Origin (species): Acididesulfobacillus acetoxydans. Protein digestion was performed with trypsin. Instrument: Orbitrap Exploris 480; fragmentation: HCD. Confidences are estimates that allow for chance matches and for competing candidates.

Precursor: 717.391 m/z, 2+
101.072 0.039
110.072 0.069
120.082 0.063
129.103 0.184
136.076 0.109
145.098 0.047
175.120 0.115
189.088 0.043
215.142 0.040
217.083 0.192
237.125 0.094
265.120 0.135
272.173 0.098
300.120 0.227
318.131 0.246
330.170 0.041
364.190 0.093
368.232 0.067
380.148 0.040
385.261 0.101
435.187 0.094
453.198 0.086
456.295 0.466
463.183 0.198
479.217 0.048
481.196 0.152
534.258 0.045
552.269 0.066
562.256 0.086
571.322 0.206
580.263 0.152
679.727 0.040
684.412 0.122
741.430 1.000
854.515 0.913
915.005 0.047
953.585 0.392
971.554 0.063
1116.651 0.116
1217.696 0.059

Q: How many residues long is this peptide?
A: 13 residues.

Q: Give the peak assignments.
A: 136.08 immonium Y, 175.12 y1, 189.09 a2, 217.08 b2, 237.13 int TY-CO, 265.12 int TY, 300.12 b3-H2O, 318.13 b3, 364.19 int TYV, 368.23 y3-NH3, 380.15 int DTY, 385.26 y3, 453.20 a4, 456.30 y4, 463.18 b4-H2O, 479.22 int DTYV, 481.20 b4, 552.27 a5, 562.26 b5-H2O, 571.32 y5, 580.26 b5, 684.41 y6, 741.43 y7, 854.52 y8, 953.59 y9, 1116.65 y10, 1217.70 y11

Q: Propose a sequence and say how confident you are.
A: {"TDTYVLGIDAPLR": 0.99}

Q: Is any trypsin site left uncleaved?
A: Missed sites: 0.